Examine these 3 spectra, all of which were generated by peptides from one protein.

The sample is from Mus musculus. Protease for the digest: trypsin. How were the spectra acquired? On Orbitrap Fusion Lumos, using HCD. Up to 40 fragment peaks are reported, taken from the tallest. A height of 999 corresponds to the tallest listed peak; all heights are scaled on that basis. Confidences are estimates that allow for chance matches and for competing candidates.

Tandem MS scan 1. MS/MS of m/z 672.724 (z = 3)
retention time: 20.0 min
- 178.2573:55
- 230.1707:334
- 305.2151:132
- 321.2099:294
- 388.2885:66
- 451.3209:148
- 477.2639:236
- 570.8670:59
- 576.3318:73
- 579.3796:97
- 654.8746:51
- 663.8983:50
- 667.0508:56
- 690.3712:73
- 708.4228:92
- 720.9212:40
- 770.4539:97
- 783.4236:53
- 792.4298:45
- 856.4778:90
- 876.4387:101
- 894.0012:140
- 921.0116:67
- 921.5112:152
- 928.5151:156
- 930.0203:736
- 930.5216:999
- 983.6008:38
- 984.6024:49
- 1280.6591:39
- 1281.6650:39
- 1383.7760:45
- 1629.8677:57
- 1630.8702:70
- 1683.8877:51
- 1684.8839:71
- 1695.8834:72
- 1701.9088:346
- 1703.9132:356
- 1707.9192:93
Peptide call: (tmtpro)-GDVNGEK(tmtpro)EQK(tmtpro) - 99%
Peak annotations:
451.32  y1 +K(tmtpro)
579.38  y2 +Q
708.42  y3 +E
570.87  y4++ +K(tmtpro)
663.90  y6++ +GE
720.92  y7++ +N
770.45  y8++ +V
477.26  b2 +(tmtpro)-GD
576.33  b3 +V
690.37  b4 +N
876.44  b6 +GE
654.87  b7++ +K(tmtpro)
783.42  b9++ +EQ
667.05  precursor-NH3+++
305.22  whole tag

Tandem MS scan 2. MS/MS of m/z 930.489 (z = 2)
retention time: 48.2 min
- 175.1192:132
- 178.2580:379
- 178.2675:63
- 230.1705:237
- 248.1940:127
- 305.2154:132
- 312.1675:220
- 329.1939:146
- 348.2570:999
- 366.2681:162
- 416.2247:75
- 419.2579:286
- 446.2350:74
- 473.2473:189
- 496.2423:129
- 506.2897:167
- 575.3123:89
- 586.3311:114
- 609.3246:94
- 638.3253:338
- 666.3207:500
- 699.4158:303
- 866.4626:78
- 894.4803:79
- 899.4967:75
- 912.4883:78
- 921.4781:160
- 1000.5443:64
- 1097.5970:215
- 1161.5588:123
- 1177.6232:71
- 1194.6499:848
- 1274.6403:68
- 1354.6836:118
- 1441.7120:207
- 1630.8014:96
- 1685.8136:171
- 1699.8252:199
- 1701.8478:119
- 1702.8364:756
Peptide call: (tmtpro)-NSC(cam)PPTAELLGSPGR - 99%
Peak annotations:
175.12  y1 +R
329.19  y3 +PG
416.22  y4 +S
473.25  y5 +G
586.33  y6 +L
699.42  y7 +L
899.50  y9 +AE
1000.54  y10 +T
1097.60  y11 +P
1194.65  y12 +P
1354.68  y13 +C(cam)
1441.71  y14 +S
419.26  b1 +(tmtpro)-N
506.29  b2 +S
666.32  b3 +C(cam)
1161.56  b8
1274.64  b9 +L
312.17  y3-NH3
1177.62  y12-NH3
638.33  a3
921.48  precursor-H2O++
496.24  internal PPTAE
609.32  internal PPTAEL
305.22  whole tag

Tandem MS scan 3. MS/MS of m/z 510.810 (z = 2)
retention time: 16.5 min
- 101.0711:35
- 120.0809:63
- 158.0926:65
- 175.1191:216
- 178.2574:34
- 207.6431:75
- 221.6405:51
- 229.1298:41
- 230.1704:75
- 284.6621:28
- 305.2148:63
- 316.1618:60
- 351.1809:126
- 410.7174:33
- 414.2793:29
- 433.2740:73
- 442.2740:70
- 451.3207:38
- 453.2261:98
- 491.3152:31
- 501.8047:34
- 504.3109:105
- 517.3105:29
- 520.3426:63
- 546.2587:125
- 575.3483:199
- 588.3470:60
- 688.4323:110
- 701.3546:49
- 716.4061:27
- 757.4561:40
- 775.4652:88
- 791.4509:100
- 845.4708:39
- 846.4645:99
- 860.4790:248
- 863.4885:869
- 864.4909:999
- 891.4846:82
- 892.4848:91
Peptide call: (tmtpro)-QAALSAR - 99%
Peak annotations:
175.12  y1 +R
517.31  y5
588.35  y6 +A
433.27  b1 +(tmtpro)-Q
504.31  b2 +A
575.35  b3 +A
688.43  b4 +L
775.47  b5 +S
158.09  y1-NH3
229.13  y2-NH3
316.16  y3-NH3
757.46  b5-H2O
501.80  precursor-H2O++
101.07  imm. Q
305.21  whole tag

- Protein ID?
  Glutathione peroxidase 3 (Gpx3, P46412).

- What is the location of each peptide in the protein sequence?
  GDVNGEKEQK (138-147), NSCPPTAELLGSPGR (154-168), QAALSAR (218-224).

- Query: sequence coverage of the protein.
  Coverage by residue: 32 of 226 (14%).